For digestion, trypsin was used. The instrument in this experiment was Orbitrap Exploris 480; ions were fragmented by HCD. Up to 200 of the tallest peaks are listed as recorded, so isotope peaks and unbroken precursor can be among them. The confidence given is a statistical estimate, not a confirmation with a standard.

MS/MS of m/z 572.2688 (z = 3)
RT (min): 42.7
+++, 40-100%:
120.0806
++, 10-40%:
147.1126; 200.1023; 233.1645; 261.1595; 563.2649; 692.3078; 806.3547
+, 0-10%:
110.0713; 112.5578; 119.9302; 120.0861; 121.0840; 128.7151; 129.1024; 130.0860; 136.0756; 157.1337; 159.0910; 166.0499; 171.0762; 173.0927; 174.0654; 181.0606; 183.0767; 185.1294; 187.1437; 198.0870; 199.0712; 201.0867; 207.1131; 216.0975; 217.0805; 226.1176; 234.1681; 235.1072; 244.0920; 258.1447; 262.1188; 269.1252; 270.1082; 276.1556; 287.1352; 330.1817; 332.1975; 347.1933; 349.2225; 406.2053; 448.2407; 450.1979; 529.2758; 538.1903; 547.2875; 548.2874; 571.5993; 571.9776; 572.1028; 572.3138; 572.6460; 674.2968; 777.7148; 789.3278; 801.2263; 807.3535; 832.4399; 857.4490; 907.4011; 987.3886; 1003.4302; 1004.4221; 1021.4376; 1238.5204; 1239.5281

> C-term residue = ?
Lysine, written K.

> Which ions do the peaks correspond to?
147.1126	y1
276.1556	y2
347.1933	y3
448.2407	y4
563.2649	y5
692.3078	y6
806.3547	y7
907.4011	y8
1021.4376	y9
261.1595	b2
332.1975	b3
547.2875	b5
129.1024	y1-H2O
130.0860	y1-NH3
258.1447	y2-H2O
674.2968	y6-H2O
789.3278	y7-NH3
1003.4302	y9-H2O
1004.4221	y9-NH3
1238.5204	y11-NH3
529.2758	b5-H2O
233.1645	a2
157.1337	int(LA-CO)
173.0927	int(TA)
183.0767	int(AE-H2O)
185.1294	int(LA)
198.0870	int(QS-H2O)
199.0712	int(DT-H2O)
200.1023	int(AQ)
201.0867	int(AE)
207.1131	int(SF-CO)
216.0975	int(QS)
217.0805	int(DT)
235.1072	int(SF)
244.0920	int(NE)
262.1188	int(FN)
269.1252	int(AQS-H2O)
287.1352	int(AQS)
450.1979	int(SFNT)
120.0806	immonium F
121.0840	immonium F 13C
234.1681	a2 13C
807.3535	y7 13C
1239.5281	y11-NH3 13C

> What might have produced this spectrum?
FLAQSFNTNEDTAEK [secure]

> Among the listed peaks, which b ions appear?
b2, b3 and b5.

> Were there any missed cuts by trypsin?
No site was missed.

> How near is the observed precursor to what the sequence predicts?
The calculated value is m/z 572.2688, and the resulting error is 0.0 ppm.